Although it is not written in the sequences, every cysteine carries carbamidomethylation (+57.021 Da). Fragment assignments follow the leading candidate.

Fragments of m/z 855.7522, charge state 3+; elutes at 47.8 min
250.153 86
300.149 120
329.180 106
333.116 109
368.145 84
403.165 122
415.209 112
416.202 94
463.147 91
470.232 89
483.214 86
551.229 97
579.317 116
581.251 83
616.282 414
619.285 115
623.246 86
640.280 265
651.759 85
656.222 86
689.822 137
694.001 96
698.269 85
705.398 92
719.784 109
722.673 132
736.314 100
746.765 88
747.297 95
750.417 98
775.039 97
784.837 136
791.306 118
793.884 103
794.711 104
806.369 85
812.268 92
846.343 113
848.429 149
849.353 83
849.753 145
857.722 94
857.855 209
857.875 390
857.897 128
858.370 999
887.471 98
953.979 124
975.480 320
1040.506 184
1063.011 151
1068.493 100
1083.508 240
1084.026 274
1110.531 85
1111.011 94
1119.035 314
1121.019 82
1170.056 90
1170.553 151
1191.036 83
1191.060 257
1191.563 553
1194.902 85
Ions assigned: y5 at 579.317, y6 +K[Carbamyl] at 750.417, y7 +H at 887.471, y17²⁺ at 975.480, y19²⁺ +SE at 1083.508, y20²⁺ +A at 1119.035, y22²⁺ +GS at 1191.060, b4 at 329.180, b7 +ASE at 616.282, y20-NH3²⁺ at 1110.531, prec-H2O³⁺ at 849.753, y22²⁺+i at 1191.563
Rank 1: AIGSASEGAQSSLQEVYHK[Carbamyl]SMTLK [long shot, 35%]

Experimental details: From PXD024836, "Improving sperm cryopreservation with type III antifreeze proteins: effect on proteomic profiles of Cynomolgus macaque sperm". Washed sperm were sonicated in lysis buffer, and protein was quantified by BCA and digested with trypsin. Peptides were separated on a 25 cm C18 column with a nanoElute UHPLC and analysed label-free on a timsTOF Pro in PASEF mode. Conditions of this sample: organism: Macaca fascicularis; material: sperm. The peptides result from digestion with trypsin. The data come from timsTOF Pro.